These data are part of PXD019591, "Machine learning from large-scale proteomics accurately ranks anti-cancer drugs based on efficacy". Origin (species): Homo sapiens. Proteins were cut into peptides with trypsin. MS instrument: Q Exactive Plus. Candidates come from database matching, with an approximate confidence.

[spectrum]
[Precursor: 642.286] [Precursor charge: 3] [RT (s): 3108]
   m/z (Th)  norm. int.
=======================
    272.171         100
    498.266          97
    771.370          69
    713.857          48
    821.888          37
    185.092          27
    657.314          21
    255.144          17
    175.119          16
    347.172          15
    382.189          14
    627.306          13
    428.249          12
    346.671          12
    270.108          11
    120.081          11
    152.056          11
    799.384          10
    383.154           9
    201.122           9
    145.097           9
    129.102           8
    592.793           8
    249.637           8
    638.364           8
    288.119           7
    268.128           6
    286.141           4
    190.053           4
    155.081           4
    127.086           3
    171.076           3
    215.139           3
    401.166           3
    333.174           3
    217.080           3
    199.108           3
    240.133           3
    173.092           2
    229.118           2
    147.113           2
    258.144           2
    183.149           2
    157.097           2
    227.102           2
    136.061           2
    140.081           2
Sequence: [+42.0106]-AATDLERFS[+79.9663]NAEPEPR - confident
Modified residues: acetylation on the N-terminus and phosphorylation on S9 | Monoisotopic mass: 1923.8364 Da | Matched intensity: 82% | Bonds covered: 7 of 15 | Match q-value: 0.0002 | Protein match: Septin-8 (SEPTIN8, Q92599) | Residues: 2-17 | Organism: Homo sapiens | Measured neutral mass: 1923.836 Da
Fragment assignments:
imm(F) 120.081
internal AT-CO 145.097
internal AT-H2O 155.081
a2 157.097
internal AT 173.092
y1 175.119
b2 185.092
internal EP-CO 199.108
internal DL-CO 201.122
internal TD 217.080
internal EP 227.102
internal DL 229.118
y4²⁺ 249.637
y2-NH3 255.144
a3 258.144
b3-H2O 268.128
internal ATD-H2O 270.108
y2 272.171
b3 286.141
internal ATD 288.119
b4-H2O 383.154
b4 401.166
y4 498.266
y10-H3PO4²⁺ 592.793
y5 627.306
y11-H3PO4²⁺ 657.314
y12-H3PO4²⁺ 713.857
y13-H3PO4²⁺ 771.370
y14-H3PO4²⁺ 821.888